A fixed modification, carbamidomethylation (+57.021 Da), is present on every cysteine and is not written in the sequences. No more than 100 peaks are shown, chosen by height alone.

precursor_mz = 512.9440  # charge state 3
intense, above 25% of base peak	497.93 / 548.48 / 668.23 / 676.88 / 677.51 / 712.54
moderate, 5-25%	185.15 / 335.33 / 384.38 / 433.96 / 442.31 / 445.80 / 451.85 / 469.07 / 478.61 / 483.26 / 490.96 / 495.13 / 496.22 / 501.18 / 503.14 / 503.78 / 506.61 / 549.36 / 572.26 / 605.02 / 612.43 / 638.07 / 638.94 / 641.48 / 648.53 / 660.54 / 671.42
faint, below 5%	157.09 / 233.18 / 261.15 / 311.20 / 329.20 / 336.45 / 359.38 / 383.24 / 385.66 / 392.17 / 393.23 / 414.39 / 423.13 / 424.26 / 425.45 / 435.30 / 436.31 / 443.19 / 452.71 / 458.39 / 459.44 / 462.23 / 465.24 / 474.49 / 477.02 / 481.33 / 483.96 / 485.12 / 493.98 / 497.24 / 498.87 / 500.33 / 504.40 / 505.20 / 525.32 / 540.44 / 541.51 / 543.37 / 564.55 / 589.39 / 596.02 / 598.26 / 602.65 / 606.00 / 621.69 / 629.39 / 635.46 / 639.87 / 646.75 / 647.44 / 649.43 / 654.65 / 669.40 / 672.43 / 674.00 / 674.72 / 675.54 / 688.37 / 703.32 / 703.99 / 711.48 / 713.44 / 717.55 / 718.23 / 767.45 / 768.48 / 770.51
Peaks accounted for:
m/z 383.24: y3 +HAR
m/z 668.23: y5 +ER
m/z 767.45: y6 +V
m/z 384.38: y6^2+
m/z 433.96: y7^2+ +V
m/z 497.93: y8^2+ +K
m/z 671.42: b6
m/z 669.40: y5 iso1
m/z 672.43: b6 iso1
m/z 768.48: y6 iso1
Peptide call: EANLDKVVERHAR
Confidence in the match: strong
Next best: n/a
Elemental formula: C64H109N23O21
Mass error: -4.3 ppm
Intensity explained: 13%
Protein match: Uncharacterized protein (CHLRE_02g110700v5, A0A2K3E2X3)
Order not fixed by the main ion series: E1-D5, E9-R10, H11-R13

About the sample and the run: The sample is from Chlamydomonas reinhardtii. Sample details: run type: fraction series; strain: UTEX 2337 (cell wall-less); material: whole cells; extract: nuclear extract (CelLytic PN kit); method: size exclusion fractionation (BioSep-SEC-s4000), Orbitrap Fusion; fraction: 34. Proteins were proteolysed with trypsin. Low-resolution MS/MS; allow 0.5 m/z on fragment masses.